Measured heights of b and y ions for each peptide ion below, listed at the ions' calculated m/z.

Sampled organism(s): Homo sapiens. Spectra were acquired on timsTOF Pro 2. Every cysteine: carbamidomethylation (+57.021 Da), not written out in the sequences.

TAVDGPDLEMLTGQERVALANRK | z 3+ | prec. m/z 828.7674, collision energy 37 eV
272.160	739	b3
387.187	800	b4
444.209	602	b5
528.817	645	y9^2
621.357	850	y11^2
656.289	608	b7
671.881	515	y12^2
728.423	602	y13^2
769.373	447	b8
793.943	658	y14^2
858.465	999	y15^2
898.415	682	b9
915.007	310	y16^2
1021.047	769	y18^2
1029.456	323	b10
1034.523	403	b20^2
1049.557	856	y19^2
1107.071	949	y20^2
1156.605	515	y21^2

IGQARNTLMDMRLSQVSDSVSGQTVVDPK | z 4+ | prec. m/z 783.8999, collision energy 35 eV
244.166	356	y2
359.193	536	y3
465.748	480	y9^2
557.329	227	y5
658.377	664	y6
750.892	399	b13^2
786.436	480	y7
794.408	501	b14^2
843.457	167	y8
854.484	347	b8
858.438	540	b15^2
907.972	454	b16^2
930.489	600	y9
951.488	600	b17^2
951.500	386	y18^2
1009.001	321	b18^2
1029.557	150	y10
1052.517	724	b19^2
1100.552	244	b10
1102.052	999	b20^2
1116.589	279	y11
1145.568	364	b21^2
1174.078	352	b22^2
1231.592	111	b11
1231.616	39	y12
1238.108	489	b23^2
1247.120	356	y23^2
1338.166	274	b25^2

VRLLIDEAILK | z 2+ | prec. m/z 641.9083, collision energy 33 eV
260.197	301	y2
444.318	500	y4
482.345	233	b4
573.361	507	y5
595.429	427	b5
710.456	404	b6
801.472	236	y7
839.499	465	b7
910.536	999	b8
1023.620	538	b9
1027.640	267	y9
1136.704	332	b10

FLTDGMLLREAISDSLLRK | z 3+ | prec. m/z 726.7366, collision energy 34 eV
261.160	272	b2
362.207	171	b3
366.224	335	y6^2
409.740	339	y7^2
416.298	83	y3
477.234	286	b4
529.382	262	y4
588.808	233	b10^2
616.414	99	y5
624.326	207	b11^2
644.373	203	y11^2
680.868	122	b12^2
700.915	317	y12^2
724.384	227	b13^2
731.441	89	y6
757.457	382	y13^2
778.380	114	b7
818.473	311	y7
822.977	233	y14^2
825.414	95	b15^2
851.488	227	y15^2
891.464	112	b8
909.001	290	y16^2
931.557	167	y8
959.525	999	y17^2
1002.594	79	y9
1016.067	165	y18^2
1016.548	280	b18^2
1047.566	91	b9
1131.637	71	y10

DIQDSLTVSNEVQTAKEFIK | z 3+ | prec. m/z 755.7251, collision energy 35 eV
229.118	740	b2
357.177	409	b3
472.204	295	b4
697.370	897	y12^2
735.440	536	y6
746.904	409	y13^2
797.428	578	y14^2
853.970	764	y15^2
872.436	710	b8
897.486	602	y16^2
954.999	951	y17^2
964.546	421	y8
1019.029	999	y18^2
1063.615	427	y9
1393.732	313	y12
1429.681	644	b13

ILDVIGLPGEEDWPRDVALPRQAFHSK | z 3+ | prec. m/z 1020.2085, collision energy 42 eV
342.202	82	b3
441.271	701	b4
554.355	604	b5
611.376	947	b6
627.359	611	y11^2
724.460	373	b7
811.450	999	y14^2
904.489	537	y15^2
1168.083	805	y20^2
1224.625	515	y21^2
1251.647	336	b12
1253.135	447	y22^2
1309.677	835	y23^2
1413.240	783	b25^2
1416.725	500	y25^2

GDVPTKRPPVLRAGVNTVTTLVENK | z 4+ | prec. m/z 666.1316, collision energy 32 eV
261.156	320	y2
272.124	476	b3
390.198	726	y3
489.267	639	y4
602.351	540	y5
694.412	436	b13^2
703.398	447	y6
754.421	494	b7
804.446	738	y7
829.478	604	b16^2
880.002	999	b17^2
906.023	563	y17^2
929.536	459	b18^2
954.549	325	y18^2
980.060	470	b19^2
1087.126	587	b21^2
1201.182	232	b23^2